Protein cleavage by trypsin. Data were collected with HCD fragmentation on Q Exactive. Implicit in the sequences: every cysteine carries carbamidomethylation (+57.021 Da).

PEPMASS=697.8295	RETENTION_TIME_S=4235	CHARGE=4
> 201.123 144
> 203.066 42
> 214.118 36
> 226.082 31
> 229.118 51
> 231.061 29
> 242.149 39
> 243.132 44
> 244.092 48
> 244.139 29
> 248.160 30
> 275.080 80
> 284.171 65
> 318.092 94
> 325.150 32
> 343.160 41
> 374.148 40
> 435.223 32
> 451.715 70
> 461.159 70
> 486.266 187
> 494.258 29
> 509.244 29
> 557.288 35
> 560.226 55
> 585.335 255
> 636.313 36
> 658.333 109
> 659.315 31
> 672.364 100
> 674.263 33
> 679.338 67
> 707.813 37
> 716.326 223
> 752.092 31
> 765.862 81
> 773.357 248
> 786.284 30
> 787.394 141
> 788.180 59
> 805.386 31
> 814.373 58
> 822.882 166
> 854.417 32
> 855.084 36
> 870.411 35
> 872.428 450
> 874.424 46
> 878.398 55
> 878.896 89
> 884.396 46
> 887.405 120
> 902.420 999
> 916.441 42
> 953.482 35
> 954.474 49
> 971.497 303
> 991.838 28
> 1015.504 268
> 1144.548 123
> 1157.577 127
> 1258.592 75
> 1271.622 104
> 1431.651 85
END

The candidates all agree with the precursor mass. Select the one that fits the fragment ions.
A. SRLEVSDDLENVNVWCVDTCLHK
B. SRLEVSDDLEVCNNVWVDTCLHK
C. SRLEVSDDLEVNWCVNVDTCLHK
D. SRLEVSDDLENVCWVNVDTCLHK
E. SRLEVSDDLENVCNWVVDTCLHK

Answer: E, SRLEVSDDLENVCNWVVDTCLHK. b and y ions with a match: 22 for A, 19 for B, 19 for C, 23 for D and 25 for E.

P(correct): 0.99
Fragment assignments: int. EV-CO (201.123), int. SD (203.066), int. NV (214.118), int. EN-H2O (226.082), int. EV (229.118), int. DD (231.061), int. LE (243.132), int. EN (244.092), b2 (244.139), int. CN (275.080), y2 (284.171), int. SDD (318.092), int. ENV-H2O (325.150), int. ENV (343.160), int. NVC (374.148), b8²⁺ (451.715), int. CNW (461.159), b4 (486.266), y4 (557.288), int. VCNW (560.226), b5 (585.335), y10²⁺ (636.313), y5 (658.333), b6 (672.364), b12²⁺ (679.338), y11-NH3²⁺ (707.813), y11²⁺ (716.326), y12²⁺ (765.862), y6 (773.357), b7 (787.394), y13-NH3²⁺ (814.373), y13²⁺ (822.882), y7-H2O (854.417), y7 (872.428), a8 (874.424), y14-H2O²⁺ (878.398), y14-NH3²⁺ (878.896), y14²⁺ (887.405), b8 (902.420), y8-H2O (953.482), y8-NH3 (954.474), y8 (971.497), b9 (1015.504), b10 (1144.548), y9 (1157.577), b11 (1258.592), y10 (1271.622), y11 (1431.651)